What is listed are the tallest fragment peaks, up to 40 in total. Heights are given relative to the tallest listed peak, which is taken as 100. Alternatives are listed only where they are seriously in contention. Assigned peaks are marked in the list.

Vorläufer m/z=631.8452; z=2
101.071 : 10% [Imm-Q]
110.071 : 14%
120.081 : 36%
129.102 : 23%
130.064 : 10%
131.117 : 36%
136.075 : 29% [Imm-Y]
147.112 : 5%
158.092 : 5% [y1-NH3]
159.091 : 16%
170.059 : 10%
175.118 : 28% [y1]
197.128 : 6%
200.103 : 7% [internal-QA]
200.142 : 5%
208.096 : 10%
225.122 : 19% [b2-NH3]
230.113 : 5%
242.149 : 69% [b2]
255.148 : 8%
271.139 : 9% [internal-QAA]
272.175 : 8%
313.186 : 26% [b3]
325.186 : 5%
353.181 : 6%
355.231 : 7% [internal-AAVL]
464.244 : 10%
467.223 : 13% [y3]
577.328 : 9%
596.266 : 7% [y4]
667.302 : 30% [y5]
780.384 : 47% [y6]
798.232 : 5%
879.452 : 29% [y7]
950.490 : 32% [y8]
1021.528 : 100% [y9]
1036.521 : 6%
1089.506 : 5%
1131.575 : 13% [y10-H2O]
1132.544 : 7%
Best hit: IQAAVLAEYER
Estimated probability: 90%
Could also be: nothing close
Molecular formula: C56H91N15O18 | Theoretical neutral mass: 1261.6667 Da | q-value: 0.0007 | Measured neutral mass: 1261.676 Da | Order taken from the database: I1-Q2, Y9-E10

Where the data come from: Digestion enzyme: trypsin. Instrument used: Q Exactive. These are deconvoluted peaks, so an ion of higher charge, the precursor included, can appear at its 1+ m/z.